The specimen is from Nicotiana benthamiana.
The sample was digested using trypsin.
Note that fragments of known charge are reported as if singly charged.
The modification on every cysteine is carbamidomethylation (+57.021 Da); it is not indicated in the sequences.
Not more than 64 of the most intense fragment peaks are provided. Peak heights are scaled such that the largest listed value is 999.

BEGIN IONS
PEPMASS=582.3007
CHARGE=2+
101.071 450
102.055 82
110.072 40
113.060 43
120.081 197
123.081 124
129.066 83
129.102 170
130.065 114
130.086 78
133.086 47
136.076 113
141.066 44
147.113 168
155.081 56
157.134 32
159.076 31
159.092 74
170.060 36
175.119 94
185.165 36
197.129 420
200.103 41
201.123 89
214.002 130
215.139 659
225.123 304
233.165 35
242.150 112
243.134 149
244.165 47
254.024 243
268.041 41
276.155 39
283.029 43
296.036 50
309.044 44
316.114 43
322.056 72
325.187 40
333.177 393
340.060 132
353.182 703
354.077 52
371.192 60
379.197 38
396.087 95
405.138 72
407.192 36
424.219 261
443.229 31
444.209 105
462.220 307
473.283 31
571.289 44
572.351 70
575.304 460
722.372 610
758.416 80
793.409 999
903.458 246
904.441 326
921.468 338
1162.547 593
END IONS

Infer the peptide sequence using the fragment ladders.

From precursor m/z 582.3007 and charge 2+, the neutral mass comes to 1162.587 Da.

The y-ion series, read from the C-terminus, with a start of 19.018 (water plus a proton):
y1 147.113: +128.095 = K
y2 276.155: +129.042 = E
y3 333.177: +57.022 = G
y4 462.220: +129.043 = E
y5 575.304: +113.084 = L/I
y6 722.372: +147.068 = F
y7 793.409: +71.037 = A
y8 921.468: +128.059 = Q
The last y ion falls 242.13 short of MH+, which corresponds to possibly E + L/I, or K + N

b series read N-terminus first; origin at a proton (1.007):
b2 243.134: +242.127 = possibly E + L/I, or K + N
b3 371.192: +128.058 = Q

The steps fix <242.127>QAFLEGEK, where a mass stands for residues that they leave open. L = Leu or Ile.

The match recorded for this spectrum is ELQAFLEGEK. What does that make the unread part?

Gap 242.127 -> EL (242.127)
Whole peptide: calculated 1162.587 Da, measured 1162.587.

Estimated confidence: 0.99
Labelled peaks: imm Q at 101.071 | a1 at 102.055 | imm F at 120.081 | y1-H2O at 129.102 | y1-NH3 at 130.086 | y1 at 147.113 | int(QA) at 200.103 | a2 at 215.139 | b2-H2O at 225.123 | int(LQ) at 242.150 | b2 at 243.134 | y2 at 276.155 | int(EGE) at 316.114 | y3 at 333.177 | b3-H2O at 353.182 | b3 at 371.192 | b4-H2O at 424.219 | y4-H2O at 444.209 | y4 at 462.220 | b5-H2O at 571.289 | y5 at 575.304 | y6 at 722.372 | y7 at 793.409 | y8-H2O at 903.458 | y8-NH3 at 904.441 | y8 at 921.468